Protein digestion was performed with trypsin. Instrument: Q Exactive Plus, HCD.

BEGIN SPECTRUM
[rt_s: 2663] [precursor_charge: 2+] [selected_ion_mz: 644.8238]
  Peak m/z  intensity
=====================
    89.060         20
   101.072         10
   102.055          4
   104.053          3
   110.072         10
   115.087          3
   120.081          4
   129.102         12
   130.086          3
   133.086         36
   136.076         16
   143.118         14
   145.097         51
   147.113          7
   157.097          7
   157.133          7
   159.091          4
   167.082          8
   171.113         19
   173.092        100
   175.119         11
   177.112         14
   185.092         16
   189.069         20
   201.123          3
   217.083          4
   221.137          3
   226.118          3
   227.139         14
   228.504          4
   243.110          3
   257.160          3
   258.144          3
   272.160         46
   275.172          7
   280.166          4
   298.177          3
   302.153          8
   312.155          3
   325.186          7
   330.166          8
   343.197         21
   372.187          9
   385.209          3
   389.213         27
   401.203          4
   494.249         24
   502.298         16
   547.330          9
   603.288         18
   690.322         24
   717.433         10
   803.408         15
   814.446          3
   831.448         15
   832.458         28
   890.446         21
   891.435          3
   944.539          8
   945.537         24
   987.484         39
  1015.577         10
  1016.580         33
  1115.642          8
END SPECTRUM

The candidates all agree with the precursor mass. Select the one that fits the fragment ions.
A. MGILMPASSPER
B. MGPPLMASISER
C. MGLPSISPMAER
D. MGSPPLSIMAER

Final answer: C, MGLPSISPMAER. Matched b and y ions stand at 6 for A, 2 for B, 9 for C and 2 for D.

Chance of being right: 99%
Marked peaks: 175.119 = y1, 603.288 = y5, 690.322 = y6, 803.408 = y7, 890.446 = y8, 987.484 = y9, 494.249 = y9^2, 189.069 = b2, 302.153 = b3, 280.166 = internal LPS-18, 298.177 = internal LPS, 385.209 = internal PSIS, 102.055 = imm E, 104.053 = imm M